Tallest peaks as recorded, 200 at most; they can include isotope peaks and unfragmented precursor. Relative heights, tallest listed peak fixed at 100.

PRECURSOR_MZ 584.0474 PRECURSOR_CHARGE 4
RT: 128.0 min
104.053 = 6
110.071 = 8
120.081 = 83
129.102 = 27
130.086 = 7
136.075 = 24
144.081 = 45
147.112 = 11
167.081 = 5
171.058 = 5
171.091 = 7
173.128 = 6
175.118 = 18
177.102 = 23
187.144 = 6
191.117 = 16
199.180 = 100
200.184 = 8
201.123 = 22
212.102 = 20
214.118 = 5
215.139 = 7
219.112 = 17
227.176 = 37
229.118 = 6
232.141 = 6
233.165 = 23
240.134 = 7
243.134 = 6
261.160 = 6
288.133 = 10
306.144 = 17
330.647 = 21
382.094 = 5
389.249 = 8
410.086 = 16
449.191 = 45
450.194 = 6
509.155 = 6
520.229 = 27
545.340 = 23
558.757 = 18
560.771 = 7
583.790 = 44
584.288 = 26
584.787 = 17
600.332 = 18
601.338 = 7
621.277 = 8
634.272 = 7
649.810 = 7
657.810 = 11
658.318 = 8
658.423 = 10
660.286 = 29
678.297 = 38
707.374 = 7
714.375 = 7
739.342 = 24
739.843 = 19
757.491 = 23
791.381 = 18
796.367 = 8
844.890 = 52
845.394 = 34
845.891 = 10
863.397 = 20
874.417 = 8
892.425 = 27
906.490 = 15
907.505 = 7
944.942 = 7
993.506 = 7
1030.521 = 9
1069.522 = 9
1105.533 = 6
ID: IIFASLPNPEHTVTIGTAGC(+57.02)GR plus a sodium ion in place of a proton (+21.982 Da), site not determined, very likely
Identified fragments:
- 199.180: a2
- 120.081: immonium F
- 844.890: y16^2
- 449.191: y4
- 678.297: y7
- 227.176: b2
- 845.394: y16^2 isotope
- 660.286: y7-H2O
- 892.425: y9
- 520.229: y5
- 739.342: y14^2
- 233.165: internal IF-CO
- 201.123: internal SL
- 330.647: y7-H2O^2
- 212.102: internal PN
- 739.843: y14^2 isotope
- 175.118: y1
- 791.381: y8
- 219.112: internal FA
- 306.144: internal FAS
- 191.117: internal FA-CO
- 845.891: y16^2 2nd isotope
- 288.133: internal FAS-H2O
- 110.071: immonium H
- 200.184: a2 isotope
- 621.277: y6
- 796.367: y15^2
- 874.417: y9-H2O
- 944.942: y18^2
- 215.139: internal TI
- 187.144: internal TI-CO
- 173.128: internal SL-CO
- 232.141: y2
- 450.194: y4 isotope
- 261.160: internal IF

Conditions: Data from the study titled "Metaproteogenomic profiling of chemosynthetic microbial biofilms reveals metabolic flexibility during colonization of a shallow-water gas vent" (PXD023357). Sample details: organism: microbial mat metagenome (Epsilon- and Gammaproteobacteria); material: filamentous microbial biofilm; setting: shallow-water marine gas vent, about 3 m depth; extract: total protein, Laemmli buffer and urea, in-gel trypsin digest; method: label-free nanoLC-MS/MS, C18, Q Exactive HF, data-dependent acquisition. enzyme=trypsin.